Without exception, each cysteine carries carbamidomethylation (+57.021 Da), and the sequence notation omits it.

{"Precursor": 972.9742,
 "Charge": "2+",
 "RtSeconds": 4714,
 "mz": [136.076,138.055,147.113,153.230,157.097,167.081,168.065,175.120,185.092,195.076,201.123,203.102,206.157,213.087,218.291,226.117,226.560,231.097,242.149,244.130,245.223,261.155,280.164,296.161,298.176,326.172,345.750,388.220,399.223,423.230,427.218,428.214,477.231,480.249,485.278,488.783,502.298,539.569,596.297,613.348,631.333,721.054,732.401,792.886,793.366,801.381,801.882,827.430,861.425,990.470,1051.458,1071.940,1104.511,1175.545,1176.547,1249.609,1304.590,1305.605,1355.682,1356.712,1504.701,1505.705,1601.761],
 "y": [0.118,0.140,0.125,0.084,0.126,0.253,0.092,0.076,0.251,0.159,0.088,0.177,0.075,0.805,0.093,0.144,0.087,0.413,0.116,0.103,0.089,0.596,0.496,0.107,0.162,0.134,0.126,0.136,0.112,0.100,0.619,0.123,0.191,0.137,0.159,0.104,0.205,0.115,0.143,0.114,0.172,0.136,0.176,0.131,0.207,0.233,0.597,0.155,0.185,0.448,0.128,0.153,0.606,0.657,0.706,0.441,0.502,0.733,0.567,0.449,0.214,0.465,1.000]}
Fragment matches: y1 147.11, y2 261.16, y4 502.30, y5 631.33, y7 861.43, y8 990.47, y9 1104.51, y10 1175.55, y11 1304.59, y13 1504.70, y14 1601.76, y14 2+ 801.38, b2 231.10, y2-NH3 244.13, y4-NH3 485.28, b2-H2O 213.09, b3-H2O 326.17, b4-H2O 423.23, a2 203.10, internal-PS-CO 157.10, internal-PS-H2O 167.08, internal-PS 185.09, internal-SL 201.12, internal-QI 242.15, internal-LPS-H2O 280.16, internal-LPS 298.18, internal-TLPS 399.22, internal-PSLE 427.22, internal-LEAN 428.21, y10 iso1 1176.55
Candidate: ETLPSLEANEETEQINK
Reliability: 0.99
Modifications: none
Chemical formula: C81H133N21O34
Matched intensity: 60%
Taxon: Mytilus edulis
Stretches of unproven order: E1-T2, S5-L6, E11-T12, Q14-I15

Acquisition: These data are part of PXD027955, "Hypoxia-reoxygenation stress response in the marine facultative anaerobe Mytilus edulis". In terms of species, the sample is from Mytilus edulis. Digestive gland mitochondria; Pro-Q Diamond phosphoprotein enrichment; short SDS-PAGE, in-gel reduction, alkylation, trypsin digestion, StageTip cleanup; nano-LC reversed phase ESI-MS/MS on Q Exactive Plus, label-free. Conditions of this sample: material: digestive gland mitochondria; extract: phosphoprotein enrichment; treatment: hypoxia-reoxygenation (10 min anoxia, 15 min reoxygenation). Proteolysis was carried out with trypsin.